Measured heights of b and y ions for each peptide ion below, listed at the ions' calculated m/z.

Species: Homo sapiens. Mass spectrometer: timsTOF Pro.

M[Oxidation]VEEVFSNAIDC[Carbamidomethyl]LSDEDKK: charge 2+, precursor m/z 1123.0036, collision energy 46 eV
<247.111, 79> [b2]  <505.196, 14> [b4]  <519.277, 52> [y4]  <634.304, 33> [y5]  <721.336, 67> [y6]  <751.333, 100> [b6]  <994.451, 43> [y8]  <1109.478, 48> [y9]
<1136.529, 30> [b10]  <1641.742, 14> [y14]

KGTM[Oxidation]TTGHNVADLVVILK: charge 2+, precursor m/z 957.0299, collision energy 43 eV
<260.197, 42> [y2]  <373.281, 100> [y3]  <472.349, 64> [y4]  <535.254, 51> [b5]  <571.418, 97> [y5]  <636.302, 17> [b6]  <684.502, 43> [y6]  <799.529, 72> [y7]
<830.383, 53> [b8]  <870.566, 58> [y8]  <944.425, 37> [b9]  <969.634, 77> [y9]  <1083.677, 42> [y10]  <1229.558, 67> [b12]  <1342.642, 11> [b13]  <1378.805, 26> [y13]
<1441.710, 49> [b14]  <1540.779, 34> [b15]

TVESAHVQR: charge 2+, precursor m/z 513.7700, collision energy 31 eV
<201.123, 5> [b2]  <303.178, 6> [y2]  <330.166, 6> [b3]  <402.246, 27> [y3]  <417.198, 1> [b4]  <488.235, 2> [b5]  <539.305, 33> [y4]  <610.342, 27> [y5]
<625.294, 5> [b6]  <697.374, 68> [y6]  <724.362, 2> [b7]  <826.417, 100> [y7]  <852.421, 1> [b8]  <925.485, 4> [y8]

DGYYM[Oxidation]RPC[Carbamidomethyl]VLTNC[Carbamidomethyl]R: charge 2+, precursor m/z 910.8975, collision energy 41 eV
<336.119, 57> [b3]  <449.193, 47> [y3]  <499.182, 42> [b4]  <550.240, 63> [y4]  <663.324, 100> [y5]  <762.393, 34> [y6]  <802.319, 37> [b6]  <922.423, 35> [y7]
<1019.476, 29> [y8]  <1158.471, 44> [b9]  <1372.602, 43> [b11]

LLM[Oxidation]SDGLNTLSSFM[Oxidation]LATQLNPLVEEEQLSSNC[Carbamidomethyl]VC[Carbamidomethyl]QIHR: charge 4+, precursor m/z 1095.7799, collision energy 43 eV
<227.175, 72> [b2]  <374.211, 33> [b3]  <461.243, 64> [b4]  <543.750, 86> [y8(2+)]  <576.270, 64> [b5]  <633.291, 100> [b6]  <746.375, 39> [b7]  <812.420, 28> [y6]
<860.418, 43> [b8]  <961.466, 67> [b9]  <1074.550, 29> [b10]  <1099.520, 76> [y18(2+)]  <1156.542, 96> [y19(2+)]  <1161.582, 76> [b11]  <1213.084, 75> [y20(2+)]  <1277.113, 32> [y21(2+)]
<1327.637, 96> [y22(2+)]  <1363.155, 63> [y23(2+)]  <1419.697, 68> [y24(2+)]  <1501.700, 45> [y12]

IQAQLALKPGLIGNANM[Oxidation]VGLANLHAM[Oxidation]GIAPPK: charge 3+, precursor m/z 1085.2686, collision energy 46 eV
<313.187, 77> [b3]  <341.218, 88> [y3]  <412.255, 25> [y4]  <441.246, 44> [b4]  <469.250, 53> [y9(2+)]  <525.792, 88> [y10(2+)]  <554.330, 36> [b5]  <582.361, 21> [y6]
<582.813, 100> [y11(2+)]  <618.332, 96> [y12(2+)]  <625.367, 24> [b6]  <674.874, 29> [y13(2+)]  <703.385, 43> [y14(2+)]  <709.430, 74> [b14(2+)]  <729.396, 43> [y7]  <738.451, 38> [b7]
<752.919, 53> [y15(2+)]  <800.433, 33> [y8]  <801.970, 56> [b16(2+)]  <866.546, 38> [b8]  <883.458, 31> [y17(2+)]  <937.492, 31> [y9]  <953.533, 55> [b19(2+)]  <963.599, 34> [b9]
<1004.509, 51> [y20(2+)]  <1045.593, 52> [b21(2+)]  <1061.051, 57> [y21(2+)]  <1146.104, 38> [y23(2+)]  <1159.157, 50> [b23(2+)]  <1164.619, 19> [y11]  <1194.630, 46> [y24(2+)]  <1227.686, 54> [b24(2+)]
<1235.656, 10> [y12]  <1258.677, 10> [y25(2+)]  <1263.205, 69> [b25(2+)]  <1350.738, 54> [y27(2+)]  <1457.294, 46> [b29(2+)]  <1471.309, 26> [y29(2+)]

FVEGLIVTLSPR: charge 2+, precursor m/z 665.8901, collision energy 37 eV
<247.144, 22> [b2]  <272.172, 12> [y2]  <359.204, 34> [y3]  <376.187, 27> [b3]  <433.208, 26> [b4]  <472.288, 26> [y4]  <546.292, 5> [b5]  <573.336, 69> [y5]
<659.376, 19> [b6]  <672.404, 100> [y6]  <785.488, 42> [y7]  <898.572, 16> [y8]  <955.594, 41> [y9]  <1084.636, 36> [y10]  <1183.704, 5> [y11]

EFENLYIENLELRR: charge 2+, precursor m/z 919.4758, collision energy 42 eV
<444.304, 100> [y3]  <520.204, 60> [b4]  <573.347, 61> [y4]  <633.288, 96> [b5]  <796.351, 60> [b6]  <800.474, 63> [y6]  <929.516, 15> [y7]  <1042.600, 69> [y8]
<1205.664, 76> [y9]

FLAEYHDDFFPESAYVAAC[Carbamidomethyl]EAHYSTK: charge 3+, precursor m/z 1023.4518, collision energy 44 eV
<261.160, 92> [b2]  <332.197, 32> [b3]  <335.193, 72> [y3]  <381.184, 57> [b6(2+)]  <461.239, 37> [b4]  <496.211, 49> [b8(2+)]  <498.256, 42> [y4]  <533.735, 100> [y9(2+)]
<569.253, 91> [y10(2+)]  <569.746, 69> [b9(2+)]  <618.788, 40> [y11(2+)]  <624.303, 52> [b5]  <635.315, 47> [y5]  <643.280, 26> [b10(2+)]  <691.806, 26> [b11(2+)]  <700.319, 54> [y12(2+)]
<706.352, 100> [y6]  <756.328, 52> [b12(2+)]  <761.362, 52> [b6]  <779.354, 28> [y14(2+)]  <799.844, 41> [b13(2+)]  <835.362, 67> [b14(2+)]  <835.394, 57> [y7]  <876.389, 13> [b7]
<892.401, 51> [y16(2+)]  <916.894, 41> [b15(2+)]  <966.428, 79> [b16(2+)]  <991.416, 24> [b8]  <995.425, 63> [y8]  <1001.947, 45> [b17(2+)]  <1066.462, 30> [y9]  <1096.983, 54> [y19(2+)]
<1137.499, 90> [y10]  <1138.484, 24> [b9]  <1154.497, 65> [y20(2+)]  <1223.026, 35> [y21(2+)]  <1236.568, 26> [y11]  <1285.552, 49> [b10]  <1286.050, 30> [b22(2+)]  <1304.558, 27> [y22(2+)]
<1367.581, 42> [b23(2+)]  <1369.079, 27> [y23(2+)]  <1399.631, 48> [y12]  <1404.598, 39> [y24(2+)]  <1470.668, 55> [y13]

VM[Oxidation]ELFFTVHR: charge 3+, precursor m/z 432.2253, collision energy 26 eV
<247.111, 44> [b2]  <312.178, 17> [y2]  <376.154, 39> [b3]  <411.246, 49> [y3]  <489.238, 8> [b4]  <512.294, 94> [y4]  <524.782, 66> [y8(2+)]  <659.362, 100> [y5]
<806.431, 37> [y6]  <1048.557, 22> [y8]

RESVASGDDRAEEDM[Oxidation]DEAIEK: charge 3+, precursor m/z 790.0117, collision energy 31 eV
<389.239, 41> [y3]  <460.277, 34> [y4]  <537.252, 41> [b10(2+)]  <589.319, 38> [y5]  <630.321, 44> [b6]  <637.292, 46> [b12(2+)]  <759.327, 100> [b14(2+)]  <783.833, 50> [y13(2+)]
<802.369, 31> [b8]  <890.358, 31> [b16(2+)]  <917.396, 51> [b9]  <954.879, 40> [b17(2+)]  <966.408, 42> [y8]  <1046.940, 45> [b19(2+)]  <1106.463, 8> [y20(2+)]  <1111.461, 31> [b20(2+)]
<1224.494, 9> [y10]